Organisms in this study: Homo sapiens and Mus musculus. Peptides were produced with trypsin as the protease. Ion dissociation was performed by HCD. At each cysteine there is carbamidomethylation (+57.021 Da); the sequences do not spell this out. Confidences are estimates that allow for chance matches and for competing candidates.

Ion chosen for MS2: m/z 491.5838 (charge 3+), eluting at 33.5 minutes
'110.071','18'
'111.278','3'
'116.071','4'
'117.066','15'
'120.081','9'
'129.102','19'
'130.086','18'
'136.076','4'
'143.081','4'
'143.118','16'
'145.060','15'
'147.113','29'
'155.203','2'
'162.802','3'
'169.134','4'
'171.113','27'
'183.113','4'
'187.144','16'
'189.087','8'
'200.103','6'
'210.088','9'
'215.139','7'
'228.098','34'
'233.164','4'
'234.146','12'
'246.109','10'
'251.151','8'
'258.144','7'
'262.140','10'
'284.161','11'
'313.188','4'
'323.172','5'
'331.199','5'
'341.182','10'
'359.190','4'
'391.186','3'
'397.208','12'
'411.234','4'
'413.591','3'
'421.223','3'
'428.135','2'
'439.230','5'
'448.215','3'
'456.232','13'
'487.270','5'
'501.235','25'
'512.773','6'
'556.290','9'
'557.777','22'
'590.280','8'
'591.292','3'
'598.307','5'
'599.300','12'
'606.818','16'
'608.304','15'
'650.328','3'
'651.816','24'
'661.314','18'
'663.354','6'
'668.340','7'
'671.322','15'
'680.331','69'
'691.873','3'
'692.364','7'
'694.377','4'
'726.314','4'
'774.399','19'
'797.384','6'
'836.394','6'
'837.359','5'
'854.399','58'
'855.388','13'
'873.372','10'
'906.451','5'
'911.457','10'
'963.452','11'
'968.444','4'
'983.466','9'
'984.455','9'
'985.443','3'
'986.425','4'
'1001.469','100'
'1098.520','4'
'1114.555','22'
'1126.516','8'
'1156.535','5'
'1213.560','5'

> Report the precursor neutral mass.
Take the m/z, subtract 1.00728, multiply what remains by 3, and you get 1471.730 Da.

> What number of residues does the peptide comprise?
It has 13 residues.

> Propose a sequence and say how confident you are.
{"IGSTIFGERDYSK": "very strong, 99%"}

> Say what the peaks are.
| m/z | ion |
|---|---|
| 120.08 | imm(F) |
| 129.10 | y1-H2O |
| 130.09 | y1-NH3 |
| 136.08 | imm(Y) |
| 143.12 | a2 |
| 147.11 | y1 |
| 171.11 | b2 |
| 187.14 | internal TI-CO |
| 189.09 | internal ST |
| 215.14 | internal TI |
| 228.10 | internal GST-H2O |
| 234.15 | y2 |
| 246.11 | internal GST |
| 258.14 | b3 |
| 331.20 | a4 |
| 341.18 | b4-H2O |
| 359.19 | b4 |
| 397.21 | y3 |
| 501.24 | y8 2+ |
| 557.78 | y9 2+ |
| 599.30 | y10-H2O 2+ |
| 608.30 | y10 2+ |
| 650.33 | y5-H2O |
| 651.82 | y11 2+ |
| 668.34 | y5 |
| 671.32 | y12-H2O 2+ |
| 680.33 | y12 2+ |
| 797.38 | y6 |
| 836.39 | y7-H2O |
| 854.40 | y7 |
| 983.47 | y8-H2O |
| 984.46 | y8-NH3 |
| 1001.47 | y8 |
| 1114.56 | y9 |
Probable co-eluting peptide: SGLTSLHLAAQEDK (3+, m/z 490.59): b2 145.06, y2 262.14, y5 590.28, y6 661.31, y7 774.40, y8 911.46